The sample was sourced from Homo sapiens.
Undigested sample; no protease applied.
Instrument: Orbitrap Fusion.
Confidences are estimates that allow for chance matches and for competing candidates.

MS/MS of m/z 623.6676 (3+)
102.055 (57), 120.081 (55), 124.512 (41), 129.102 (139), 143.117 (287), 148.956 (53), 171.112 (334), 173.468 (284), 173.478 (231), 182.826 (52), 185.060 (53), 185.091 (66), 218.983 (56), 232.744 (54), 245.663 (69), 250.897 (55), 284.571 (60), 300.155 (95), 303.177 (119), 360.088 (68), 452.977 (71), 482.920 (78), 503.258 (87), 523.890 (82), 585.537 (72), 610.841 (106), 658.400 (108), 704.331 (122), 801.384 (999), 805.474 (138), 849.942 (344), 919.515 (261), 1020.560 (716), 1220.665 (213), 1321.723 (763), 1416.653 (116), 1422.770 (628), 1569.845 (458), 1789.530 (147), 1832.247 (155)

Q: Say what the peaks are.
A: 303.18 = y2 +QR; 658.40 = y5 +QKV; 805.47 = y6 +F; 919.52 = y7 +N; 1020.56 = y8 +T; 1220.67 = y10 +SL; 610.84 = y10(2+); 1321.72 = y11 +T; 1422.77 = y12 +T; 1569.85 = y13 +F; 849.94 = y14(2+) +E; 171.11 = b2 +VA; 300.16 = b3 +E; 143.12 = a2; 102.06 = Imm-E; 120.08 = Imm-F

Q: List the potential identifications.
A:
#1 VAEFTTSLTNFQKVQR	almost certain

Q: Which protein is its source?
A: Syntaxin-7 (STX7, O15400), residues 94 to 109.

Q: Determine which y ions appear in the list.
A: y2, y5, y6, y7, y8, y10, y11, y12, y13 and y14.

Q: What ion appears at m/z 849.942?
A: The peak at m/z 849.942 is the ion y14(2+), which here means the last 14 residues (EFTTSLTNFQKVQR), charge 2+.